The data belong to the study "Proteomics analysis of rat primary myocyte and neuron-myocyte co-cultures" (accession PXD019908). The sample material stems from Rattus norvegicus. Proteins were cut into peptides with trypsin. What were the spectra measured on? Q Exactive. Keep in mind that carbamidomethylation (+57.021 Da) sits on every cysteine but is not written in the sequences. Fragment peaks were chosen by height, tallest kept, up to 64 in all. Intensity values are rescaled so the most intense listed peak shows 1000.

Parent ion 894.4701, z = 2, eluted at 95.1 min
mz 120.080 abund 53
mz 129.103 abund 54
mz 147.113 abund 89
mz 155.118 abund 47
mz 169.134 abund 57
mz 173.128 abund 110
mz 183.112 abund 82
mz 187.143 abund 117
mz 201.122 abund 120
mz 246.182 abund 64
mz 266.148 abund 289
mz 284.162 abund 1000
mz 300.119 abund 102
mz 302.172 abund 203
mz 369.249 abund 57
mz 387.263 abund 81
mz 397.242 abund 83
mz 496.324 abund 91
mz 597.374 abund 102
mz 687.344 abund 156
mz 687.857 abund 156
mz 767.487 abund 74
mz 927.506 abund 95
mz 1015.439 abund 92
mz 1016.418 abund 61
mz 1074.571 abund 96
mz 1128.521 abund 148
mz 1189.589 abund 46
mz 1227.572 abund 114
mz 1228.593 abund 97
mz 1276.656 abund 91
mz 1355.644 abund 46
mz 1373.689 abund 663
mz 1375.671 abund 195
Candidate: LSTLPSDFCGLTHLVK - confident
Elemental formula: C80H130N20O24S | Precursor mass error: -1.7 ppm | Explained intensity: 68% | Bonds covered: 12 of 15 | Protein match: Leucine-rich repeat-containing protein 59 (Lrrc59, Q5RJR8) | Residues: 51-66 | Neutral mass: 1786.926 Da | Order not fixed by the main ion series: L1-S2, G10-L11, H13-L14
Marked peaks: 147.113 y(1), 246.182 y(2), 496.324 y(4), 597.374 y(5), 767.487 y(7), 927.506 y(8), 1074.571 y(9), 1189.589 y(10), 1276.656 y(11), 1373.689 y(12), 687.344 y(12)++, 201.122 b(2), 302.172 b(3), 129.103 y(1)-H2O, 183.112 b(2)-H2O, 284.162 b(3)-H2O, 397.242 b(4)-H2O, 173.128 a(2), 300.119 internal-PSD, 120.080 F immonium